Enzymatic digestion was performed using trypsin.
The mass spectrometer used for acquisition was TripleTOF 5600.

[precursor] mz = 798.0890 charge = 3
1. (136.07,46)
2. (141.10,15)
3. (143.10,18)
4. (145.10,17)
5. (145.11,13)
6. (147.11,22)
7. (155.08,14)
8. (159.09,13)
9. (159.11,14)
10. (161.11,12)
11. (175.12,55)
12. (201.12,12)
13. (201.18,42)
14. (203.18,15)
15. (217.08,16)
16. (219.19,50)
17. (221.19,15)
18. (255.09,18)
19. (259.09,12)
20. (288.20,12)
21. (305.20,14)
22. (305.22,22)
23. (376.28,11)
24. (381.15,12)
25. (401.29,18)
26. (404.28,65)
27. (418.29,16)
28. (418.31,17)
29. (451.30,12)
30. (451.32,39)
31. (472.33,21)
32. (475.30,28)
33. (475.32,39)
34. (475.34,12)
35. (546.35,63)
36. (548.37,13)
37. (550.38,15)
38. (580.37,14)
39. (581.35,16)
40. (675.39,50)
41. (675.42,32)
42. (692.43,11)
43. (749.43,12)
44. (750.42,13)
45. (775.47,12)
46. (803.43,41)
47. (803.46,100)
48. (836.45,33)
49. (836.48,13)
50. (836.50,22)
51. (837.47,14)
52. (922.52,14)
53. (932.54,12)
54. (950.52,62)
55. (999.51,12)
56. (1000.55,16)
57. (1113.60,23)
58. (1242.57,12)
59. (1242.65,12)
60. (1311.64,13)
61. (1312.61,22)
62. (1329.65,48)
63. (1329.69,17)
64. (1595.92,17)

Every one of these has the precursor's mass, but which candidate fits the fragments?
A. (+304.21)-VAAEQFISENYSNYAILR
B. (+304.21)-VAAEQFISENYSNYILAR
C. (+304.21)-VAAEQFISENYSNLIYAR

It is A, (+304.21)-VAAEQFISENYSNYAILR. Matched b and y ions by option: 14 for A, 12 for B and 11 for C.

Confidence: 0.99
Identified fragments: 803.46 [b5+], 404.28 [b1+], 546.35 [b3+], 950.52 [b6+], 175.12 [y1+], 675.39 [b4+], 1329.65 [y11+], 136.07 [imm Y], 475.32 [b2+], 836.45 [y7+], 1312.61 [y11-NH3+], 472.33 [y4+], 401.29 [y3+], 217.08 [SE internal], 922.52 [a6+], 1311.64 [y11-H2O+], 749.43 [y6+], 999.51 [y8+], 288.20 [y2+], 201.12 [IS internal], 376.28 [a1+]